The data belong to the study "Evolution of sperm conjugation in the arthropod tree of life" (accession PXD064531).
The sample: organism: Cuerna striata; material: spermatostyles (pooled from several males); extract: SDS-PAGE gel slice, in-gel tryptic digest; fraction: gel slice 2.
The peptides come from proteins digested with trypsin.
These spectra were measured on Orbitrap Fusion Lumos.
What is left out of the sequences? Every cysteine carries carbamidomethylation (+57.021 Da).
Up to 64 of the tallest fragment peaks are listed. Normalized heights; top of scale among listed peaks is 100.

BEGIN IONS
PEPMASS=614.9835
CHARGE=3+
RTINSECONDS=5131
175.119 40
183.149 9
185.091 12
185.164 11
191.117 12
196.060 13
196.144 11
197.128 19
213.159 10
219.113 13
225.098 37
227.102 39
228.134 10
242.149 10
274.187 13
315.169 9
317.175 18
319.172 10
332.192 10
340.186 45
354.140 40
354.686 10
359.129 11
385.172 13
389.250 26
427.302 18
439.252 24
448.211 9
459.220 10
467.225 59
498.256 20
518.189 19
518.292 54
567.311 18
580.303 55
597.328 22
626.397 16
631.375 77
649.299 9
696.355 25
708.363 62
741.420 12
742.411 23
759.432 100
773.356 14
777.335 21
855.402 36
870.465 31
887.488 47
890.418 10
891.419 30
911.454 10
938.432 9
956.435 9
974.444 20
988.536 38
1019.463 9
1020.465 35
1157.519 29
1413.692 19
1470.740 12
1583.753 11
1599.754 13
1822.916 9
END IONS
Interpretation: SHELLQM[+15.9949]TQQLETLR, secure, 99%
Error: -1.0 ppm
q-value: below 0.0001
Residues the ladder does not order: S1-H2, T13-L14
Fragment ions: 175.119 (y1), 225.098 (b2), 242.149 (internal-LQ), 354.140 (b3), 354.686 (b6++), 389.250 (y3), 467.225 (b4), 518.292 (y4), 580.303 (b5), 631.375 (y5), 708.363 (b6), 741.420 (y6-H2O), 742.411 (y6-NH3), 759.432 (y6), 855.402 (b7), 870.465 (y7-NH3), 887.488 (y7), 938.432 (b8-H2O), 956.435 (b8), 988.536 (y8)